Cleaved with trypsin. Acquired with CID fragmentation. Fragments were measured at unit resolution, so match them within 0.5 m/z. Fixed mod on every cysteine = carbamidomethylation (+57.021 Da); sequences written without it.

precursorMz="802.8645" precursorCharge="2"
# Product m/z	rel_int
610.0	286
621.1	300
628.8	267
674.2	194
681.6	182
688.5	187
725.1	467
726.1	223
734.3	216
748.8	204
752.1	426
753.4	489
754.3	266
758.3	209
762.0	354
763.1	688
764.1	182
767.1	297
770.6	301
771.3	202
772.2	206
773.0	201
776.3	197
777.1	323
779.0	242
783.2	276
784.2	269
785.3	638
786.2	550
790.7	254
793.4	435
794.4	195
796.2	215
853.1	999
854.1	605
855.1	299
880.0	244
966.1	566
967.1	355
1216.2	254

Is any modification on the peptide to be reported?
Yes. On the peptide: oxidation on M1.

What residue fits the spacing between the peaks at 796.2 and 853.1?
Gap of 56.9 observed, consistent with residue mass 57.0 for glycine (G).

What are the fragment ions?
y7 853.1
y7 isotope 854.1
y8 966.1
y5 725.1
p-18^2+ 793.4
b6 752.1
y8 isotope 967.1
b5-18 621.1
y4 610.0
y10 1216.2
b8 880.0
y6-17 779.0
y5 isotope 726.1
y6 796.2

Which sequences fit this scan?
M[+15.9949]LQSYLGADCFQR (confidence 99%)

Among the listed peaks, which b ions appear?
b6 and b8.

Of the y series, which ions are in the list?
y4, y5, y6, y7, y8 and y10.

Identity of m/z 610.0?
m/z: 610.0 | Ion: y4 | Description: the last 4 residues (CFQR), charge 1+

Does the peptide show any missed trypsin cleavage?
The peptide contains none.